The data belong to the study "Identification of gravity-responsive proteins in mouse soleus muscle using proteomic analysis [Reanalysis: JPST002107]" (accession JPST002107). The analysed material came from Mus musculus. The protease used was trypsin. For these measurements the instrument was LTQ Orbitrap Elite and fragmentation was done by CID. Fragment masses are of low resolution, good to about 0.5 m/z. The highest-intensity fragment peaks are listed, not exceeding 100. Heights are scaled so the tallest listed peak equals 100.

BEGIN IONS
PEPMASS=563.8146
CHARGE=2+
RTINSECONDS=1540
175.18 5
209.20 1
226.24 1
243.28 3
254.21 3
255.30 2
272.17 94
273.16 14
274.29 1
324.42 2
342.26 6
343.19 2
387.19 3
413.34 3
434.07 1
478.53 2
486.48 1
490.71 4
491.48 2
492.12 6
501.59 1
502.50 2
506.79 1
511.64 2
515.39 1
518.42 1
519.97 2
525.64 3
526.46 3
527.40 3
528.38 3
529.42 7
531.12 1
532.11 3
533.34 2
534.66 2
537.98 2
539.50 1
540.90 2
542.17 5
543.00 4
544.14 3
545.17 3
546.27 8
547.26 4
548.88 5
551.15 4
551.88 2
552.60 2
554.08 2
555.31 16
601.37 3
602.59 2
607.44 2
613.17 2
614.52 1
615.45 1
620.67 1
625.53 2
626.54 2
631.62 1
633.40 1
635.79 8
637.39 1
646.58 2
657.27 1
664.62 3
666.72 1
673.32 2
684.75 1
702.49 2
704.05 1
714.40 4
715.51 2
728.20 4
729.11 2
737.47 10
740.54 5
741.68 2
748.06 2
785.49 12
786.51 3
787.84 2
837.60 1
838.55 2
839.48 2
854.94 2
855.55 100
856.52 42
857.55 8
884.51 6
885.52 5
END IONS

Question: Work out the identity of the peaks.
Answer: 175.18 y1, 243.28 b2, 254.21 y2-H2O, 272.17 y2, 342.26 b3, 387.19 y3, 413.34 b4, 526.46 b5, 601.37 y5, 625.53 b6, 714.40 y6, 715.51 y6 M+1, 740.54 b7, 741.68 b7 M+1, 785.49 y7, 786.51 y7 M+1, 838.55 b8-NH3, 855.55 b8, 856.52 b8 M+1, 884.51 y8

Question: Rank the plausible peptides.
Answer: NKVAIVDDPR - near certain, 99%

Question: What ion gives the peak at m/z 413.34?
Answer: m/z 413.34 is assigned as b4, that is, the first 4 residues (NKVA), charge 1+.

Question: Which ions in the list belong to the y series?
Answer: y1, y2, y3, y5, y6, y7 and y8.

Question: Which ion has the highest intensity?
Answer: m/z 855.55 is due to b8, that is, the first 8 residues (NKVAIVDD), charge 1+.

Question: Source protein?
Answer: Myosin-binding protein C, slow-type (Mybpc1, A0A571BEN1), residues 1052 to 1061.